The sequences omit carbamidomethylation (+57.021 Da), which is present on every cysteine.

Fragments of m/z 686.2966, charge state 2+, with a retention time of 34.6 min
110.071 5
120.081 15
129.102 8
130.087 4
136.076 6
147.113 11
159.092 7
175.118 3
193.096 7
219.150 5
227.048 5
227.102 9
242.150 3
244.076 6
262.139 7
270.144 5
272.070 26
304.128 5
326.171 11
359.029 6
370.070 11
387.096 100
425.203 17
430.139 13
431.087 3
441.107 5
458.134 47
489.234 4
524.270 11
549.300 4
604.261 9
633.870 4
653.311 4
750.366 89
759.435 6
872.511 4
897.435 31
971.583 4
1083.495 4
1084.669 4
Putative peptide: CQDAFPEVYDK
Reliability: 98%
Modified residues: only the fixed ones | Chemical formula: C60H86N14O21S | Share of listed intensity explained: 78% | Protein: Delta(24)-sterol reductase (DHCR24, Q15392) | Protein's organism: Homo sapiens | Stretches of unproven order: C1-Q2, D3-A4
Ions assigned:
110.071 5 n/a
120.081 15 F immonium
129.102 8 y1-H2O+
130.087 4 y1-NH3+
136.076 6 Y immonium
147.113 11 y1+
159.092 7 n/a
175.118 3 n/a
193.096 7 n/a
219.150 5 n/a
227.048 5 n/a
227.102 9 int PE
242.150 3 n/a
244.076 6 n/a
262.139 7 y2+
270.144 5 n/a
272.070 26 b2-NH3+
304.128 5 n/a
326.171 11 int PEV
359.029 6 n/a
370.070 11 n/a
387.096 100 b3-NH3+
425.203 17 y3+
430.139 13 n/a
431.087 3 n/a
441.107 5 n/a
458.134 47 b4-NH3+
489.234 4 int PEVY
524.270 11 y4+
549.300 4 n/a
604.261 9 int PEVYD
633.870 4 n/a
653.311 4 y5+
750.366 89 y6+
759.435 6 n/a
872.511 4 n/a
897.435 31 y7+
971.583 4 n/a
1083.495 4 y9+
1084.669 4 n/a

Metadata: Source organism: Homo sapiens. Sample conditions: run type: fraction series; strain: Hep3B; material: cells; health: hepatocellular carcinoma; method: Q Exactive, data-dependent LC-MS/MS; fraction: fraction 18. The experiment used HCD for fragmentation.